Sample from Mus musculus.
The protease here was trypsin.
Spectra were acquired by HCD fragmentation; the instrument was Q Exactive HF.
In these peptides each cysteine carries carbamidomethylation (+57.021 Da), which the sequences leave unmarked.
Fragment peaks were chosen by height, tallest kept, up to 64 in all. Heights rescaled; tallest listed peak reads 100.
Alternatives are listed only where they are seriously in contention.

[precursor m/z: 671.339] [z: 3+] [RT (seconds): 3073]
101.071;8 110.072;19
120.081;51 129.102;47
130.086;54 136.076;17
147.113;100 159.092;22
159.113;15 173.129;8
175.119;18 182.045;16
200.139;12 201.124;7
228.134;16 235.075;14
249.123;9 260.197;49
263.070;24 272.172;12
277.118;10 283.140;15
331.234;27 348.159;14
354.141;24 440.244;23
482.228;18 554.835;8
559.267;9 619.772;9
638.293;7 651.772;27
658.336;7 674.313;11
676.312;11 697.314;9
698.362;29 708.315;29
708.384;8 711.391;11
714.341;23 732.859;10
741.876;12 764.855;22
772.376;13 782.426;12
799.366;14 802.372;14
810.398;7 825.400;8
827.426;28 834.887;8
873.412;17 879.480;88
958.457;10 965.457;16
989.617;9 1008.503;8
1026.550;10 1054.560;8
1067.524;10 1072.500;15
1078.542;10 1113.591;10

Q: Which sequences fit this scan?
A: KNDIENILNWNVM[+15.9949]QHK (0.99)

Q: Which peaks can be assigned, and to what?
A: Imm-Q at 101.071, Imm-H at 110.072, y1-H2O at 129.102, y1-NH3 at 130.086, y1 at 147.113, Imm-W at 159.092, y4 at 559.267, y5 at 658.336, b6-NH3 at 697.314, b6 at 714.341, y6 at 772.376, b7-NH3 at 810.398, b7 at 827.426, y7 at 958.457, y8-CH4SO at 1008.503, b9 at 1054.560, y8 at 1072.500

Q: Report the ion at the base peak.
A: For m/z 147.113, the assignment is y1: the last residue (K), charge 1+.